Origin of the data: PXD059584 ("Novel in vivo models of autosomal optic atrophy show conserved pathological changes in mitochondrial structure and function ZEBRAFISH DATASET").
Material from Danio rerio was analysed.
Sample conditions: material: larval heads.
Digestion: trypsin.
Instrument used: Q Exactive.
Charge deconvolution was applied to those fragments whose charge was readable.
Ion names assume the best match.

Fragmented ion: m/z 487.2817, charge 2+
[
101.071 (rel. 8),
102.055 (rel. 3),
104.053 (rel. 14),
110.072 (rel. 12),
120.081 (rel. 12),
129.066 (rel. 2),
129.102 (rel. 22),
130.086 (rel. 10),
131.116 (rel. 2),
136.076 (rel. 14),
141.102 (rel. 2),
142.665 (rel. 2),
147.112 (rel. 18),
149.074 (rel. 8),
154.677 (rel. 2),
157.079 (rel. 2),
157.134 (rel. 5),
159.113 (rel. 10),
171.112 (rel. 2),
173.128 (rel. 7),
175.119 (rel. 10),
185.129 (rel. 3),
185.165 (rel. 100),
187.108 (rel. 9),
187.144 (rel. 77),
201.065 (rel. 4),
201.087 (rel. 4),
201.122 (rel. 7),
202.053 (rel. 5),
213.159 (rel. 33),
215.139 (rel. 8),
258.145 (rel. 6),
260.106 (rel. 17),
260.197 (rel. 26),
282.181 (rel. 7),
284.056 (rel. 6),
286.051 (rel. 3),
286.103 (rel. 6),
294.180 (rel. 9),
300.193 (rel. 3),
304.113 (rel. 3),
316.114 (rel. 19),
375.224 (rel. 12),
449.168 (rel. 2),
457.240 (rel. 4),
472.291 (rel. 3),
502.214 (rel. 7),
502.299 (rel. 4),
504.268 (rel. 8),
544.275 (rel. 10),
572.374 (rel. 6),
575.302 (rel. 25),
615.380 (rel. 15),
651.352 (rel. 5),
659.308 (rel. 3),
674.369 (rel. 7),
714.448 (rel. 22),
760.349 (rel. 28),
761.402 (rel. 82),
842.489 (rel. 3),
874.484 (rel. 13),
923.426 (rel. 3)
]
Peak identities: 147.112 y1 +K | 260.197 y2 +L | 375.224 y3 +D | 504.268 y4 +E | 575.302 y5 +A | 674.369 y6 +V | 761.402 y7 +S | 874.484 y8 +L | 213.159 b2 +VL | 300.193 b3 +S | 129.102 y1-18 | 130.086 y1-17 | 282.181 b3-18 | 185.165 a2 | 159.113 internal SV-28 | 171.112 internal VA | 173.128 internal LS-28 | 187.108 internal SV | 201.087 internal AE | 201.122 internal LS | 258.145 internal SVA | 316.114 internal AED | 102.055 imm E
Candidates, best first: {"VLSVAEDLK": "99%"}
Intensity explained: 55% | Backbone bonds with an ion: 8 of 8 | Taxon: Danio rerio | Stretches of unproven order: none